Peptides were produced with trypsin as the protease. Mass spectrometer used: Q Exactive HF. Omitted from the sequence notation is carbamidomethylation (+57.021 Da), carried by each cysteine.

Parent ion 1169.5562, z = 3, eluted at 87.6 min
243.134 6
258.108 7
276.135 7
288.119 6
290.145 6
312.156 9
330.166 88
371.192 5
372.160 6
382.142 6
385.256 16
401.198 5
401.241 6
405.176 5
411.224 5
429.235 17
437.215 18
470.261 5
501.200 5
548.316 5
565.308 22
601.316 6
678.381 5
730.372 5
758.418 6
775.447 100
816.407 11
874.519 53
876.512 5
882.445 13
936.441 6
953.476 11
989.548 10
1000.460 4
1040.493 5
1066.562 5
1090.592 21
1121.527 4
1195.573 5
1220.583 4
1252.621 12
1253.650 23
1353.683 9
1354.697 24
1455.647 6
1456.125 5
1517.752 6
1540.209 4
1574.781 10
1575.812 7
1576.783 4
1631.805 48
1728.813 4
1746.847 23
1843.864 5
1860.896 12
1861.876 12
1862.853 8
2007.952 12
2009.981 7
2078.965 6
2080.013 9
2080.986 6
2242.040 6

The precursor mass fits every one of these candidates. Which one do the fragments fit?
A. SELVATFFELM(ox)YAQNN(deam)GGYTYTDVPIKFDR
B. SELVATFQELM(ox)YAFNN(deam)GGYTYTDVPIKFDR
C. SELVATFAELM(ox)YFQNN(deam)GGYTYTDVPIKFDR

B, sequence SELVATFQELM(ox)YAFNN(deam)GGYTYTDVPIKFDR. Count the b and y ions that match: 19 for A, 22 for B and 19 for C.

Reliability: very high, 98%
Explained peaks: 290.15 = y2 | 437.22 = y3 | 565.31 = y4 | 775.45 = y6 | 874.52 = y7 | 989.55 = y8 | 1090.59 = y9 | 1253.65 = y10 | 1354.70 = y11 | 1517.75 = y12 | 1574.78 = y13 | 1631.81 = y14 | 816.41 = y14^2+ | 1746.85 = y15 | 1860.90 = y16 | 2007.95 = y17 | 2078.97 = y18 | 2242.04 = y19 | 1121.53 = y19^2+ | 330.17 = b3 | 429.24 = b4 | 601.32 = b6 | 758.42 = y6-NH3 | 1728.81 = y15-H2O | 1843.86 = y16-NH3 | 312.16 = b3-H2O | 411.22 = b4-H2O | 730.37 = b7-H2O | 401.24 = a4 | 243.13 = internal EL | 258.11 = internal QE | 276.14 = internal FQ | 371.19 = internal QEL | 382.14 = internal M(ox)YA | 405.18 = internal FQE